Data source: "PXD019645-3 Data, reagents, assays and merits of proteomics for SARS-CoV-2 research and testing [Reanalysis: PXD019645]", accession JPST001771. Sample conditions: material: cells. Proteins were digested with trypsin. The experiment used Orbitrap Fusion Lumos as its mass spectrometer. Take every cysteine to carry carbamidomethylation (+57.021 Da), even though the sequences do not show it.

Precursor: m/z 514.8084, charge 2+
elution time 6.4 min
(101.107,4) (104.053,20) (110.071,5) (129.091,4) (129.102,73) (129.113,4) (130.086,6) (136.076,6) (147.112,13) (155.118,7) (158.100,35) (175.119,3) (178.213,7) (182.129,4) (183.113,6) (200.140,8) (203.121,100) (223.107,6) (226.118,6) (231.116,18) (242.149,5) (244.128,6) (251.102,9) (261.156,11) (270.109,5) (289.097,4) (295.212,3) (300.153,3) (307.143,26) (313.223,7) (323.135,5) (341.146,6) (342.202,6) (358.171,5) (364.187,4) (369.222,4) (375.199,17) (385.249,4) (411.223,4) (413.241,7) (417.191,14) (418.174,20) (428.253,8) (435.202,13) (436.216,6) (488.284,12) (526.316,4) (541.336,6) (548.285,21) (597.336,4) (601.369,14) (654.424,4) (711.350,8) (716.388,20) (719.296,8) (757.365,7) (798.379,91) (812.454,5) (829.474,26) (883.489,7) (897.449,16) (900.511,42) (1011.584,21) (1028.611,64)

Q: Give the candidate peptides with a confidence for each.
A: KALDLLNNK
Confidence: secure, 99%
Alternative assignments: nothing close

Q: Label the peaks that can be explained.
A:
- 147.112: y1 +K
- 261.156: y2 +N
- 375.199: y3 +N
- 488.284: y4 +L
- 601.369: y5 +L
- 716.388: y6 +D
- 829.474: y7 +L
- 900.511: y8 +A
- 200.140: b2 +KA
- 313.223: b3 +L
- 428.253: b4 +D
- 541.336: b5 +L
- 654.424: b6 +L
- 129.102: y1-18
- 130.086: y1-17
- 244.128: y2-17
- 358.171: y3-17
- 812.454: y7-17
- 883.489: y8-17
- 182.129: b2-18
- 183.113: b2-17
- 295.212: b3-18
- 411.223: b4-17
- 101.107: a1
- 1028.611: precursor
- 300.153: int. ALD
- 342.202: int. LDL
- 413.241: int. ALDL

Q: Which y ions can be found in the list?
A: y1, y2, y3, y4, y5, y6, y7 and y8.